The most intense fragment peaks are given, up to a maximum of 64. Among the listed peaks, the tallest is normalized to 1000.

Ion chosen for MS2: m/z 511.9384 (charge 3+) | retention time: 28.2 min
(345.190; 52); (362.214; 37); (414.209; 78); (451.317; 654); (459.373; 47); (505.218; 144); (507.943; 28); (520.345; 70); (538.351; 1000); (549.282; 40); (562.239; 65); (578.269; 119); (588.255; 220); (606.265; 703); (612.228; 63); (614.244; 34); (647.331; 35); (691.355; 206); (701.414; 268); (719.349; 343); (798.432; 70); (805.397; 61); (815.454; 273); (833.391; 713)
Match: RSTC(+57.02)TINYSK(+304.21)
Chance of being right: 99%
Alternative assignments: nothing close
Modified residues: carbamidomethylation on C4 and a TMTpro tag on K10
Monoisotopic mass: 1532.7942 Da
Bonds covered: 7 of 9
Source protein: Alpha-aminoadipic semialdehyde dehydrogenase (ALDH7A1, P49419)
Precursor neutral mass: 1532.793 Da
What each peak is:
* 345.190 = b3
* 451.317 = y1
* 505.218 = b4
* 520.345 = y2-H2O
* 538.351 = y2
* 578.269 = a5
* 588.255 = b5-H2O
* 606.265 = b5
* 691.355 = a6
* 701.414 = y3
* 719.349 = b6
* 798.432 = y4-NH3
* 805.397 = a7
* 815.454 = y4
* 833.391 = b7

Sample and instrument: The sample originates from Homo sapiens. Sample details: run type: fraction series; extract: whole proteome (no phospho-enrichment); tmt channels: vehicle (DMSO) or ALK inhibitor (AL1), monoculture or coculture with fibroblasts, 4 replicates each; fraction: 10. Proteolysis was carried out with trypsin. What were the spectra measured on? Q Exactive.